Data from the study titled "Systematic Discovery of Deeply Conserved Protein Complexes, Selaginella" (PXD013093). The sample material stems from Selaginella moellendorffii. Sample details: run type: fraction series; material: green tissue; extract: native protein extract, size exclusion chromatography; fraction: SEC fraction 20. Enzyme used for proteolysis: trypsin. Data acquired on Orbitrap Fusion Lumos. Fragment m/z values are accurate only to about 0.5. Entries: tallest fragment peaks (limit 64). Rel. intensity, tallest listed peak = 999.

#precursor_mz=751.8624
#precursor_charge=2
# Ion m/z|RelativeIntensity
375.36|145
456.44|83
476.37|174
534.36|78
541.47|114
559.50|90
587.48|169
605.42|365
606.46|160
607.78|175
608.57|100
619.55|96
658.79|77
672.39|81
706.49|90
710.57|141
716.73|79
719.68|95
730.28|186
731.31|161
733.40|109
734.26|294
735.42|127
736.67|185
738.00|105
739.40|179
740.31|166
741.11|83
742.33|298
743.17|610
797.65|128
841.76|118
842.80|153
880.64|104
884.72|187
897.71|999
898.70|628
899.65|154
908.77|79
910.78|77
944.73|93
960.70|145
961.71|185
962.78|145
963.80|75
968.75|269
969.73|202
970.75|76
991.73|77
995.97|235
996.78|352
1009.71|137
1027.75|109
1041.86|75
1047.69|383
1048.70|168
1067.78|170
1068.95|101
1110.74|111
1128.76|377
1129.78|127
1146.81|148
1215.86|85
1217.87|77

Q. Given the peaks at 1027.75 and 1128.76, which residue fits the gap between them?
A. The gap equals 101.01 and corresponds to threonine (T), which has a residue mass of 101.05.

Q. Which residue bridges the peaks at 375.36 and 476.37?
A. The distance between the peaks is 101.01, which fits the residue mass of threonine (T), 101.05.

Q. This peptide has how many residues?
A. Length: 14 residues.

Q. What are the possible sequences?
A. GEVAVYSSSFTPMK, firm

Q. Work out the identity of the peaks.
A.
y3 375.36
b5 456.44
y4 476.37
y5-H2O 605.42
y5-H2O iso1 606.46
b6 619.55
b7 706.49
y6 710.57
prec-H2O(2+) 743.17
y7 797.65
b9 880.64
y8 884.72
b10-H2O 1009.71
b10 1027.75
y9 1047.69
y9 iso1 1048.70
b11-H2O 1110.74
b11 1128.76
b11 iso1 1129.78
y10 1146.81
y11 1217.87